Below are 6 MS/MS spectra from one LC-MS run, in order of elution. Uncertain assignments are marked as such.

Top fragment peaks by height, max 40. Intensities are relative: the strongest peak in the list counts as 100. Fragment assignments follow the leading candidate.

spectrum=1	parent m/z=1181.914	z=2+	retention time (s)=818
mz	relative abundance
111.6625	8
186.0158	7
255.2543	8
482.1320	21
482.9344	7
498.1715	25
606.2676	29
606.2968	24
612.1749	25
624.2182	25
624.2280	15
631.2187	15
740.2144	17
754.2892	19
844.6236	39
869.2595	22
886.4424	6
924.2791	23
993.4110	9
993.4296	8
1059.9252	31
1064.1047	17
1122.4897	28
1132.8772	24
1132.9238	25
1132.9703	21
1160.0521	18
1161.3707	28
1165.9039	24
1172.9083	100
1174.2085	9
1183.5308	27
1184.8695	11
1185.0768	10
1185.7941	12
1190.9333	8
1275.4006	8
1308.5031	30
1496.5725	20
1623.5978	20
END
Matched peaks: y6 (606.2676); y9 (993.4110); y12 (1308.5031); y15 (1623.5978); b4 (482.1320); b6 (740.2144); b7 (869.2595); precursor-H3PO4 2+ (1132.9238); precursor-H2O 2+ (1172.9083)
Putative IDs:
  EQGS[Phospho]EEEGEGEEEEEEGGESK (0.55)

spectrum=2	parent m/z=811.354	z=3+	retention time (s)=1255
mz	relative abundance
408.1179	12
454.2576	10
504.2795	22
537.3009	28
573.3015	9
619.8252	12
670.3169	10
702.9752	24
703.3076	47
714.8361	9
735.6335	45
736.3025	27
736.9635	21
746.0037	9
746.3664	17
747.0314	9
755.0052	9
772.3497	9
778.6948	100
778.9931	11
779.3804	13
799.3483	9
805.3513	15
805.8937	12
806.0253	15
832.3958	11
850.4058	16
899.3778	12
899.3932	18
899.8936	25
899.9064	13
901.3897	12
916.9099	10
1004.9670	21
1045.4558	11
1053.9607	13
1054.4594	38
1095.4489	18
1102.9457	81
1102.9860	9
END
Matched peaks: y4 (504.2795); y15 2+ (899.3932); y18 2+ (1102.9457); y18 3+ (735.6335); b4 (454.2576); y5-H3PO4 (573.3015); y15-H3PO4 2+ (850.4058); y18-H3PO4 2+ (1053.9607); b5-H3PO4 (537.3009); b15-H3PO4 2+ (832.3958); precursor-H3PO4 3+ (778.6948); precursor-H2O 3+ (805.3513); int. PET[Phospho] (408.1179); y15 2+ M+1 (899.8936)
Putative IDs:
  VKPET[Phospho]PPRQSHS[Phospho]GSIS[Phospho]PYPK (0.50)
  VKPET[Phospho]PPRQS[Phospho]HSGSIS[Phospho]PYPK (0.20)
  VKPET[Phospho]PPRQSHSGS[Phospho]IS[Phospho]PYPK (0.10)
The fragments leave the site open.

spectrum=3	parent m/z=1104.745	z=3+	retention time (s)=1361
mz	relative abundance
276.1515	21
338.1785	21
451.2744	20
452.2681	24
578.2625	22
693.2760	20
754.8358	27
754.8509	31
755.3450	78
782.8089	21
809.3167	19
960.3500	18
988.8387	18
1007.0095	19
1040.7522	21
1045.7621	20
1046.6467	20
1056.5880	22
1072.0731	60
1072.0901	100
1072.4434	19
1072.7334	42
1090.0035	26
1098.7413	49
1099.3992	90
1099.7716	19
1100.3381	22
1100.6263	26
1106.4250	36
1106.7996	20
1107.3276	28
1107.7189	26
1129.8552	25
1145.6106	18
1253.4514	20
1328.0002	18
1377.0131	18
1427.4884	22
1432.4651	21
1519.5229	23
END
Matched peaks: none made
Putative IDs: unknown

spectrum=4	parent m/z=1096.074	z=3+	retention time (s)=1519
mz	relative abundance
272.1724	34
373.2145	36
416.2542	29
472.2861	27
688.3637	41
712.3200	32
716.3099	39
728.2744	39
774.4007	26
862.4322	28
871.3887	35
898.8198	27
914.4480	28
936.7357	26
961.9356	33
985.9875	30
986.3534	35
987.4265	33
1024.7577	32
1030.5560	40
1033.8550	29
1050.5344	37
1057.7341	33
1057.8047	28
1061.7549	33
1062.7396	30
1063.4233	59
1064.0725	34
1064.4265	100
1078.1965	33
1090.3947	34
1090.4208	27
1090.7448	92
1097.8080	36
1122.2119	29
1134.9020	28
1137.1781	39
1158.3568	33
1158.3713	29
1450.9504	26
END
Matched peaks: none made
Putative IDs: no confident match

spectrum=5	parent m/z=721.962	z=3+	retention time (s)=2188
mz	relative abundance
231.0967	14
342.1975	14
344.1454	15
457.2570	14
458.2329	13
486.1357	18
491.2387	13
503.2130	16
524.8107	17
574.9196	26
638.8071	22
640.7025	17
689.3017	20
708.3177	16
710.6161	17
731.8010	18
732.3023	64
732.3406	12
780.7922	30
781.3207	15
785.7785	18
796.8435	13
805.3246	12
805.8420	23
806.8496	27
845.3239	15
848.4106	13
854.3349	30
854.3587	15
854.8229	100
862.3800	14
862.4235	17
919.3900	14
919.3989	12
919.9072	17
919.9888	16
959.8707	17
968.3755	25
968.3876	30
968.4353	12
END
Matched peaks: y7 (848.4106); y13 2+ (780.7922); y14 2+ (854.3349); y16 2+ (968.3755); b3 (344.1454); y13-H3PO4 2+ (731.8010); y14-H3PO4 2+ (805.3246); y14-H2O 2+ (845.3239); y16-H3PO4 2+ (919.3900); y16-NH3 2+ (959.8707); precursor-H3PO4 3+ (689.3017)
Putative IDs:
  DIDLFGS[Phospho]DDEEESEEAKR (0.70)
  DIDLFGSDDEEES[Phospho]EEAKR (0.15)
The fragments leave the site open.

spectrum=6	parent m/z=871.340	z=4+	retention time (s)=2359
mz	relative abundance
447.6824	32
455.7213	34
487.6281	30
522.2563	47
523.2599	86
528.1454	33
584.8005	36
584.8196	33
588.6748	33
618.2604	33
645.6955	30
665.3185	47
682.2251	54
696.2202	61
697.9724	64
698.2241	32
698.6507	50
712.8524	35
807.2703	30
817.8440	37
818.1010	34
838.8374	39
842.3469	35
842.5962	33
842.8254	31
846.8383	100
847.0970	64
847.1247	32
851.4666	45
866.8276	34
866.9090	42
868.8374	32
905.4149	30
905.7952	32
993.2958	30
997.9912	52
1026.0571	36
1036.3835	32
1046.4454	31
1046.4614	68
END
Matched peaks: none made
Putative IDs: no peptide assigned

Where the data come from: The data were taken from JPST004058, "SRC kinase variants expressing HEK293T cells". Sample organism: Homo sapiens. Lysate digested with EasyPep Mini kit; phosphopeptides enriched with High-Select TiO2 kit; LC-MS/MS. The sample: strain: HEK293T; material: cell lysate; extract: TiO2 phosphopeptide enrichment; genotype: GFP only (control). Cleavage enzyme: trypsin.